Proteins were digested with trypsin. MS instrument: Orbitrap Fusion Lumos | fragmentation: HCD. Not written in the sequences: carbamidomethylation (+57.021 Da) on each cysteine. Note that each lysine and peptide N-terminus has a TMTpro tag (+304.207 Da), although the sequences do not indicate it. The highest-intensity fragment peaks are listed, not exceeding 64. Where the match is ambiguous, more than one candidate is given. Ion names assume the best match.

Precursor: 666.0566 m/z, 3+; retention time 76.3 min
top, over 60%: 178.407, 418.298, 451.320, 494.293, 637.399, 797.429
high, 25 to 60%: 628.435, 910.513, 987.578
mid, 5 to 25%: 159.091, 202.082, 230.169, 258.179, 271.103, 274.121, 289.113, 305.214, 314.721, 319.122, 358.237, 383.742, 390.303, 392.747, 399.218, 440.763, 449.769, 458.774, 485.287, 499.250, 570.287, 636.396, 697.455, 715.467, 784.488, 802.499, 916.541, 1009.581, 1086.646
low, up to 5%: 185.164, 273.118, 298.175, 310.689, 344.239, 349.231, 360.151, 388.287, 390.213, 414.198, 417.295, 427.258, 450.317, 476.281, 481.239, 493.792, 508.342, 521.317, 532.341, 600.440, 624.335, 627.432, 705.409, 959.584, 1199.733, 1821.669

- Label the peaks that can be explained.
  159.091  W immonium
202.082  internal SN
271.103  internal SSN-H2O
273.118  internal SNA
274.121  internal LC
289.113  internal SSN
298.175  internal PLS
305.214  intact tag
310.689  y2-NH3++
360.151  internal SSNA
390.303  a1
399.218  y3++
418.298  b1
451.320  y1
499.250  internal PLSSN
570.287  internal PLSSNA
600.440  a3
628.435  b3
637.399  y2
697.455  b4-H2O
715.467  b4
784.488  b5-H2O
797.429  y3
802.499  b5
910.513  y4
916.541  b6
959.584  a7
987.578  b7
1009.581  y5
1086.646  b8
1199.733  b9

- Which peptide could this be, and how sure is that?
  1. LPLSSNAVLCWK	0.99

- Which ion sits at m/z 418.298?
  Ion: b1. m/z: 418.298. Corresponds to the first residue (L), charge 1+.

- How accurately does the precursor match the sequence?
  We calculate m/z 666.0564, so the error is +0.4 ppm.